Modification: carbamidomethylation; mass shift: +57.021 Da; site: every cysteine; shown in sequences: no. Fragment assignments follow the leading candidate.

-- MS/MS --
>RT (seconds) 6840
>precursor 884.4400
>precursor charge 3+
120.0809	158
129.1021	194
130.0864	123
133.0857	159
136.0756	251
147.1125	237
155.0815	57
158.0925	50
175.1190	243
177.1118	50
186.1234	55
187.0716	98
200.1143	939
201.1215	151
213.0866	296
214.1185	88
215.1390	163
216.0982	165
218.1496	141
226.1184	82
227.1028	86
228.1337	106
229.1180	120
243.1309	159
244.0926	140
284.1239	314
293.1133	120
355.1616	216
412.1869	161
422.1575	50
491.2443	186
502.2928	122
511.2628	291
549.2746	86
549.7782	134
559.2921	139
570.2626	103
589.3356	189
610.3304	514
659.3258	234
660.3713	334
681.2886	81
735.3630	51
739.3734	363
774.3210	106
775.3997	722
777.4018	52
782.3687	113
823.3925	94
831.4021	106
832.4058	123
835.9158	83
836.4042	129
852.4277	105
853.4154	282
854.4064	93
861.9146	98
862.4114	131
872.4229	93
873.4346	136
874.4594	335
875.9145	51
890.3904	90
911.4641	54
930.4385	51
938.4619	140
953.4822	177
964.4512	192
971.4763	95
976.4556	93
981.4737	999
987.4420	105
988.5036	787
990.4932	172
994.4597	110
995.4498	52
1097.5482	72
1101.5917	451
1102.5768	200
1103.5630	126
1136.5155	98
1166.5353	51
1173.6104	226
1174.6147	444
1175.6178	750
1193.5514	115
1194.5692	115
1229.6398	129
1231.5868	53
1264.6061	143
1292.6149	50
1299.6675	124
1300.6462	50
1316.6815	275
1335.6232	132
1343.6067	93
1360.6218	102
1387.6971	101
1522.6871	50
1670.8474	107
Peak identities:
* 147.1125 = y1 +K
* 218.1496 = y2 +A
* 502.2928 = y5 +GNL
* 589.3356 = y6 +S
* 660.3713 = y7 +A
* 775.3997 = y8 +D
* 874.4594 = y9 +V
* 988.5036 = y10 +N
* 1101.5917 = y11 +L
* 1229.6398 = y12 +Q
* 1316.6815 = y13 +S
* 1387.6971 = y14 +A
* 1670.8474 = y17 +PDA
* 835.9158 = y17 2+
* 200.1143 = b1 +[Carbamyl]-R
* 412.1869 = b3 +PD
* 511.2628 = b4 +V
* 610.3304 = b5 +V
* 739.3734 = b6 +E
* 853.4154 = b7 +N
* 981.4737 = b8 +Q
* 491.2443 = b8 2+
* 1193.5514 = b10 +PD
* 1264.6061 = b11 +A
* 1335.6232 = b12 +A
* 832.4058 = b15 2+ +SQL
* 129.1021 = y1-H2O
* 130.0864 = y1-NH3
* 201.1215 = y2-NH3
* 971.4763 = y10-NH3
* 1299.6675 = y13-NH3
* 836.4042 = b7-NH3
* 964.4512 = b8-NH3
* 823.3925 = b15-H2O 2+
* 930.4385 = b17-NH3 2+
* 953.4822 = a8
* 186.1234 = NV-CO internal
* 187.0716 = DA internal
* 213.0866 = PD internal
* 214.1185 = NV internal
* 216.0982 = SQ internal
* 226.1184 = QP internal
* 228.1337 = LN internal
* 229.1180 = VE internal
* 244.0926 = EN internal
* 284.1239 = PDA internal
* 355.1616 = PDAA internal
Interpretation: [Carbamyl]-RPDVVENQPDAASQLNVDASGNLAK
Chance of being right: 0.99
Alternative assignments: none found
Modified residues: carbamylation on the N-terminus; Formula: C109H179N35O42; Mass error: +1.3 ppm; Intensity explained: 63%; From protein: Methionine adenosyltransferase 2 subunit beta (MAT2B, Q9NZL9)

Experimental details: Sample origin: Homo sapiens. Sample details: run type: fraction series; strain: HEK293; material: cells; dose: 250 µg peptide; fraction: 01. The protease used was trypsin. Fragmentation technique: HCD.